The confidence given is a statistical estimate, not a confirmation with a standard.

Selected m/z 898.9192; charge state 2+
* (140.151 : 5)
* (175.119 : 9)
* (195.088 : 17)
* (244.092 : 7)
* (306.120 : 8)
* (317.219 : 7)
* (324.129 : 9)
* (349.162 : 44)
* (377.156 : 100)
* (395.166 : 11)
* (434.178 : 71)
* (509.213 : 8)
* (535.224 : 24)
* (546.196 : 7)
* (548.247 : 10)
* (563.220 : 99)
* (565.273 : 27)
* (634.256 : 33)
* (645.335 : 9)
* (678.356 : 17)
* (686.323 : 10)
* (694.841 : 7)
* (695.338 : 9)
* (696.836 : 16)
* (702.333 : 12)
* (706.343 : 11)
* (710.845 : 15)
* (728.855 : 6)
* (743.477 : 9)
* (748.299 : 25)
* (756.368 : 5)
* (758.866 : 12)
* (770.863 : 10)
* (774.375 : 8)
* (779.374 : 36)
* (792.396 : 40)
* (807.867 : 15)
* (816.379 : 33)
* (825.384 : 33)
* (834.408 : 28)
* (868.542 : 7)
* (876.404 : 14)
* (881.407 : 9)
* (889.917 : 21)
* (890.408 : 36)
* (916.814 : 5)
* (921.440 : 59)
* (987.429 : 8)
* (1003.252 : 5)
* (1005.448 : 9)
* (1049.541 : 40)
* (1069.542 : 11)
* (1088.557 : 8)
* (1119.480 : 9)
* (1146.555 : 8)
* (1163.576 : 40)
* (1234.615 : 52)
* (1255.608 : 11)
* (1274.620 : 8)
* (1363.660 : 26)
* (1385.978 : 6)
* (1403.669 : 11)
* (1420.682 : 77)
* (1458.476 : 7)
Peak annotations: y4+ 565.27; y5+ 678.36; y6+ 792.40; y7+ 921.44; y8+ 1049.54; y9+ 1163.58; y10+ 1234.62; y11+ 1363.66; y12+ 1420.68; y12++ 710.85; y13++ 779.37; b3+ 377.16; b4+ 434.18; b5+ 563.22; b6+ 634.26; b7+ 748.30; b10+ 1119.48; b12++ 694.84; b13++ 758.87; b14++ 816.38; y4-NH3+ 548.25; y9-NH3+ 1146.56; y12-NH3++ 702.33; y13-NH3++ 770.86; b5-NH3+ 546.20; b9-H2O+ 987.43; b12-NH3++ 686.32; b14-NH3++ 807.87; a3+ 349.16; a5+ 535.22; parent-H2O++ 889.92; parent-NH3++ 890.41; internal-HG 195.09; internal-EN 244.09; internal-HGE-H2O 306.12; internal-HGE 324.13; internal-HGEA 395.17; b12++ iso1 695.34
Peptide: (-17.03)-QQHGEANKENIRQDF
Match confidence: confident, 99%
Mods: cyclisation to pyroglutamate on the N-terminus
Chemical formula: C75H113N25O27
Backbone bonds with an ion: 13 of 14
Observed mass: 1795.824 Da

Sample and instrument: The sample derives from Homo sapiens. Sample conditions: clinical group: histologically normal; time: fetal; material: ovary; extract: basic reversed-phase peptide fractionation; method: basic reversed-phase fractionation, LTQ Orbitrap Elite; fraction: 09. Peptide fragmentation: HCD.